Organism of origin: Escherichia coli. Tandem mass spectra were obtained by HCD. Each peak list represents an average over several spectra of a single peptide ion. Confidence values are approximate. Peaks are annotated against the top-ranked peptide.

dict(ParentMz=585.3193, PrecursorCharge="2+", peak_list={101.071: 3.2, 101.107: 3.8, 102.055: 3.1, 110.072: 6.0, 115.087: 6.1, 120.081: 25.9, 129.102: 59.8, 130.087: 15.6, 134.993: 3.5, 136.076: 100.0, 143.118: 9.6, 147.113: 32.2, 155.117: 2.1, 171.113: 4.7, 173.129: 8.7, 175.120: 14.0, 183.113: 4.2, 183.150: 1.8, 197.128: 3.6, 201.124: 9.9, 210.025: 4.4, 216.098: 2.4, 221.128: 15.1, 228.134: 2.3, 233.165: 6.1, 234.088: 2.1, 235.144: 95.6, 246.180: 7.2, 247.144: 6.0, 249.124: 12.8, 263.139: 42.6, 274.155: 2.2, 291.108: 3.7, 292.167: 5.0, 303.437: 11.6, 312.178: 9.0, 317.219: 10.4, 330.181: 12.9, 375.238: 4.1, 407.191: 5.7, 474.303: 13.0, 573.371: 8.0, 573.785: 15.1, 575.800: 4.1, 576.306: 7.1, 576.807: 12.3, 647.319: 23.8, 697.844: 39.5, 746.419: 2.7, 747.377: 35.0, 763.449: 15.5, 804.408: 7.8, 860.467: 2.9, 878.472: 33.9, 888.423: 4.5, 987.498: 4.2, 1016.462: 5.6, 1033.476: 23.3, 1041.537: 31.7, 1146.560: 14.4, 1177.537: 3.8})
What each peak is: 175.120 is y1, 375.238 is y3, 474.303 is y4, 573.371 is y5, 763.449 is y6, 878.472 is y7, 1041.537 is y8, 292.167 is b2, 407.191 is b3, 746.419 is y6-NH3, 860.467 is y7-H2O, 274.155 is b2-H2O, 101.107 is a1, 576.306 is prec-H2O++, 576.807 is prec-NH3++, 136.076 is Imm-Y
Top candidate: KYDW[Trp->Kynurenin]VVSLR 0.99
Modifications: oxidation to kynurenine on W4
Chemical formula: C54H84N14O15
Backbone bonds with an ion: 7 of 8
Protein match: GMP synthase [glutamine-hydrolyzing] (guaA, P04079)
Position in protein: 465-473
Organism: Escherichia coli
Order not fixed by the main ion series: S7-L8